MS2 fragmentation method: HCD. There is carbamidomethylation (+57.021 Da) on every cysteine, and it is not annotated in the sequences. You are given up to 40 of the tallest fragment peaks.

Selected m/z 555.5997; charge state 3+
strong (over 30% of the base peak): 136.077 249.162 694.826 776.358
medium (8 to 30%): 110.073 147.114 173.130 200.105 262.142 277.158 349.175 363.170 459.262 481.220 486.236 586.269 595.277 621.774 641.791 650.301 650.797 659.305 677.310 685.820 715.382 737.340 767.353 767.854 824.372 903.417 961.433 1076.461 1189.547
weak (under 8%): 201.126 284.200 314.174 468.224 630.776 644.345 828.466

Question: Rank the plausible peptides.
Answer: {"IYAQLDHSGGHHSDK": "99%"}

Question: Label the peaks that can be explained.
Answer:
110.07  imm H
136.08  imm Y
147.11  y1
200.11  internal-AQ
249.16  a2
262.14  y2
277.16  b2
349.18  y3
363.17  internal-YAQ
468.22  y4-H2O
481.22  y9^2
486.24  y4
586.27  y11-H2O^2
595.28  y11^2
650.30  b12-NH3^2
650.80  y12-NH3^2
659.31  y12^2
685.82  y13-H2O^2
694.83  y13^2
737.34  y7
767.35  y14-H2O^2
767.85  y14-H2O^2 isotope
776.36  y14^2
824.37  y8
961.43  y9
1076.46  y10
1189.55  y11

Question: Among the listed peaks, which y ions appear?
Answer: y1, y2, y3, y4, y7, y8, y9, y10, y11, y12, y13 and y14.